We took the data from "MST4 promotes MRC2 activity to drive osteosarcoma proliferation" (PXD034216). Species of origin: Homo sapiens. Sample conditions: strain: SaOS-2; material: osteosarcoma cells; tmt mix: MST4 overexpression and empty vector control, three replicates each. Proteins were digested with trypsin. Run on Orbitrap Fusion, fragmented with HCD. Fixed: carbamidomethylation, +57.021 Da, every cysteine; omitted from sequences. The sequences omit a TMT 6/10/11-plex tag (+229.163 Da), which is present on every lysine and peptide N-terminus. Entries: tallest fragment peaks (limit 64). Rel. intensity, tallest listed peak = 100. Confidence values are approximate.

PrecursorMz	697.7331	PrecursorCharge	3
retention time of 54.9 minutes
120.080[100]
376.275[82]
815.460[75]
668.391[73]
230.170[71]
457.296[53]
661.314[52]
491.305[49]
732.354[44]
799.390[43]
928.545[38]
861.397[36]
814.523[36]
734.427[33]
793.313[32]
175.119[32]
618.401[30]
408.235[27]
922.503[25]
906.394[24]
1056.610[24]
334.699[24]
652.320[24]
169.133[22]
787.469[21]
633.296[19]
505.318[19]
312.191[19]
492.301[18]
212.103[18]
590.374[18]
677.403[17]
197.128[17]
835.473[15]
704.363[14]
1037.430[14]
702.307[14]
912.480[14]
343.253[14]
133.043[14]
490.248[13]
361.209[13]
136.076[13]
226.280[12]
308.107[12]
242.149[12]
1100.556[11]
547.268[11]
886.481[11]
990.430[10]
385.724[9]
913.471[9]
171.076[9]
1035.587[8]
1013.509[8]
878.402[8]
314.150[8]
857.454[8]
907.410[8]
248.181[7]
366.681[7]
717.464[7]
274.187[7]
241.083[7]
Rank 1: LNPNFLQLSTGSVDK - 0.99
Modified residues: only the fixed ones
Formula: C88[13C]8H157N21[15N]2O28
Calculated monoisotopic mass: 2090.1777 Da
Explained intensity: 48%
Protein match: CCR4-NOT transcription complex subunit 4 (CNOT4, O95628)
Location: 247-261
Species: Homo sapiens
Precursor neutral mass: 2090.177 Da
Peak assignments:
376.28	y1
491.31	y2
590.37	y3
677.40	y4
734.43	y5
835.47	y6
922.50	y7
1035.59	y8
343.25	b1
457.30	b2
668.39	b4
815.46	b5
928.55	b6
1056.61	b7
787.47	a5
212.10	internal NP
242.15	internal LQ
120.08	imm. F
230.17	cleaved tag